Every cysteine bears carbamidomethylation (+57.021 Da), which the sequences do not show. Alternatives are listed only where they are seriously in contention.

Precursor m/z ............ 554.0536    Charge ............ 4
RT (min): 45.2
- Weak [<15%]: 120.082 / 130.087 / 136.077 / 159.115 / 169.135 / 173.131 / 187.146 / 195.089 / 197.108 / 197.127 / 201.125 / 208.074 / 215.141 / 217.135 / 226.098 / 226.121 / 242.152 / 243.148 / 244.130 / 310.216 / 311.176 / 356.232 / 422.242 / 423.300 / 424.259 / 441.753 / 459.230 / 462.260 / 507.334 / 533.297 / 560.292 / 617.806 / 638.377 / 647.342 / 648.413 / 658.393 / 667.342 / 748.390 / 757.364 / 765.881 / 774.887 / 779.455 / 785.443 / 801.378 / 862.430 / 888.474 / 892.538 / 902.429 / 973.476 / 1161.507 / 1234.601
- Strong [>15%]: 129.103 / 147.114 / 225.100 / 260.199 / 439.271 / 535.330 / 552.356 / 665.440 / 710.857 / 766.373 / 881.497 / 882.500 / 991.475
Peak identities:
mz,ion
147.114,y1 +K
260.199,y2 +L
462.260,y4 +SD
533.297,y5 +A
647.342,y6 +N
748.390,y7 +T
862.430,y8 +N
991.475,y9 +E
560.292,y10++ +K
1234.601,y11 +D
617.806,y11++
667.342,y12++ +V
710.857,y13++ +S
774.887,y14++ +Q
243.148,b2 +KN
439.271,b4 +PV
552.356,b5 +L
665.440,b6 +L
129.103,y1-H2O
130.087,y1-NH3
973.476,y9-H2O
765.881,y14-H2O++
766.373,y14-NH3++
226.121,b2-NH3
422.242,b4-NH3
535.330,b5-NH3
648.413,b6-NH3
242.152,int(LQ)
244.130,int(DK)
310.216,int(PVL)
311.176,int(NPV)
423.300,int(PVLL)
424.259,int(NPVL)
Potential peptides: {"KNPVLLQSVDKENTNASDLK": "confident, 99%"}
PTMs: none; Formula: C94H161N27O34; Calculated monoisotopic mass: 2212.1699 Da; Precursor error: +6.9 ppm; Observed mass: 2212.185 Da; Residues whose order the peaks leave open: K1-N2, P3-V4, S17-D18

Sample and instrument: The protease used was trypsin. Spectra were acquired by HCD fragmentation; the instrument was Orbitrap Fusion Lumos.